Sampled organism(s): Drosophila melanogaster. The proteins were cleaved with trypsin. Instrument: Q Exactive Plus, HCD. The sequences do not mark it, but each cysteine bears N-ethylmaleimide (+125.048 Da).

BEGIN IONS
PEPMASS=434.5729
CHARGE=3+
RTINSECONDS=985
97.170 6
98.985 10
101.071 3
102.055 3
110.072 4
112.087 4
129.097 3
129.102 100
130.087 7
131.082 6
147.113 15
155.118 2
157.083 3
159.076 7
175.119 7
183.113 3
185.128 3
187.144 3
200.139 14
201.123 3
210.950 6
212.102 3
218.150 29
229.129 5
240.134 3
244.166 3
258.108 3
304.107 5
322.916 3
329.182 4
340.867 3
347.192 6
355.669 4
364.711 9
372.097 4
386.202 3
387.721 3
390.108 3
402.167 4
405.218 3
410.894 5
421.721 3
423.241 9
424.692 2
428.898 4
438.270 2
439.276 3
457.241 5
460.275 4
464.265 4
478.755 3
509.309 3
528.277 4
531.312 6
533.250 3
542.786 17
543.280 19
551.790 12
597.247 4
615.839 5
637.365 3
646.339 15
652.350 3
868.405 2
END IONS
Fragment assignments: {"y1": 147.113, "y2": 218.150, "y3": 347.192, "y4": 460.275, "y5": 531.312, "y6": 646.339, "y7(2+)": 387.721, "y8(2+)": 423.241, "y10(2+)": 551.790, "y11(2+)": 615.839, "y11(3+)": 410.894, "b2": 200.139, "b4": 457.241, "b5": 528.277, "b7(2+)": 386.202, "b8(2+)": 421.721, "b10(2+)": 542.786, "y1-H2O": 129.102, "y1-NH3": 130.087, "y2-NH3": 201.123, "y3-H2O": 329.182, "y9-H2O(2+)": 478.755, "y10-NH3(2+)": 543.280, "b2-NH3": 183.113, "prec-NH3(3+)": 428.898, "internal AI": 185.128, "internal QE": 258.108, "immonium Q": 101.071, "immonium E": 102.055}
Match: AKQEAKDAIEAK, firm, 99%
Elemental formula: C55H96N16O20
Monoisotopic mass: 1300.6987 Da
Precursor error: -1.4 ppm
Intensity explained: 68%
Cleavages seen: 10 of 11
From protein: Dynactin subunit 1 (DCTN1-p150, P13496)
Measured neutral mass: 1300.697 Da
Residues the ladder does not order: Q3-E4